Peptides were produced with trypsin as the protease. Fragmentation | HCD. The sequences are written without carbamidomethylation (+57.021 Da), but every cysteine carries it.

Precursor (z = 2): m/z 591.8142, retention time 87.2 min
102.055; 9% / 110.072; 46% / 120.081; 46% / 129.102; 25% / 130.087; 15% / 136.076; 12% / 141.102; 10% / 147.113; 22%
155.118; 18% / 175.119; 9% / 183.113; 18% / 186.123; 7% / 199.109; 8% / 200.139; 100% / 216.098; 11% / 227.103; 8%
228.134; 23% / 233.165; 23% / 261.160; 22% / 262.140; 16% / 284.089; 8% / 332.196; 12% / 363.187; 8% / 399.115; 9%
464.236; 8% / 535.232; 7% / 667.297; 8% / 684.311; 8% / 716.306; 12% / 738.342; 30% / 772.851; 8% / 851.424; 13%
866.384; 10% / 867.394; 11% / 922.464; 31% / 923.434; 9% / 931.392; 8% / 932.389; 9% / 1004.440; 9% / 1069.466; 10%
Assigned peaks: 175.119 y1; 738.342 y6; 851.424 y7; 922.464 y8; 261.160 b2; 332.196 b3; 233.165 a2; 102.055 immonium E; 120.081 immonium F; 136.076 immonium Y
Hits:
1. LFAIAEEAYR, probability 99%
Mods: none | Calculated mass: 1181.6081 Da | Error: +4.9 ppm | Matched intensity: 31% | Backbone bonds with an ion: 4 of 9 | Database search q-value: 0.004 | Precursor neutral mass: 1181.614 Da | Specificity: one end was not made by the enzyme